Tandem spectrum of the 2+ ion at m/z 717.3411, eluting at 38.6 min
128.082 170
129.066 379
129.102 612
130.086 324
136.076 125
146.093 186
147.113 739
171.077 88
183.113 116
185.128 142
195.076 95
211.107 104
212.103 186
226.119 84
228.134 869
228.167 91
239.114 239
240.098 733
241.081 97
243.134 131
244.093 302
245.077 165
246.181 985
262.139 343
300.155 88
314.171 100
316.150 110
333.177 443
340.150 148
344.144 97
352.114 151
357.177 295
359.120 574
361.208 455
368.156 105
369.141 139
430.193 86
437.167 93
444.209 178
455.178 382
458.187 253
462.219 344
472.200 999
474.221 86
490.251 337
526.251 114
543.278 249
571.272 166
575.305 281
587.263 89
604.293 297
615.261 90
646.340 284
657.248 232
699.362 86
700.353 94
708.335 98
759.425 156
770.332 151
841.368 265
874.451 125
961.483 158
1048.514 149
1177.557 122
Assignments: 147.113 [y1 +K]; 262.139 [y2 +D]; 333.177 [y3 +A]; 462.219 [y4 +E]; 575.305 [y5 +L]; 646.340 [y6 +A]; 759.425 [y7 +L]; 874.451 [y8 +D]; 961.483 [y9 +S]; 1048.514 [y10 +S]; 1177.557 [y11 +E]; 129.102 [y1-H2O]; 130.086 [y1-NH3]; 316.150 [y3-NH3]; 444.209 [y4-H2O]; 239.114 [b2-H2O]; 240.098 [b2-NH3]; 368.156 [b3-H2O]; 369.141 [b3-NH3]; 657.248 [b6-H2O]; 770.332 [b7-H2O]; 841.368 [b8-H2O]; 708.335 [p-H2O(2+)]; 300.155 [int. DLA]; 314.171 [int. ALE]
Proposed peptide: QQESSDLALEADK
Conf.: secure
Other contenders: none in contention
Modified residues: none | Molecular formula: C58H96N16O26 | Monoisotopic mass: 1432.6682 Da | Intensity explained: 41% | Backbone bonds with an ion: 11 of 12 | From protein: Treponemal membrane protein, putative (TDE_2432, Q73JI6) | Position in protein: 290-302 | Species: Treponema denticola | Residues the ladder does not order: none

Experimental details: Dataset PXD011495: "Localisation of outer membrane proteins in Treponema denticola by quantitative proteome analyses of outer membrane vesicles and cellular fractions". The biological source of the sample is Treponema denticola ATCC 35405. Conditions of this sample: strain: ATCC 35405. Digestion was done with trypsin. Measured on Q Exactive.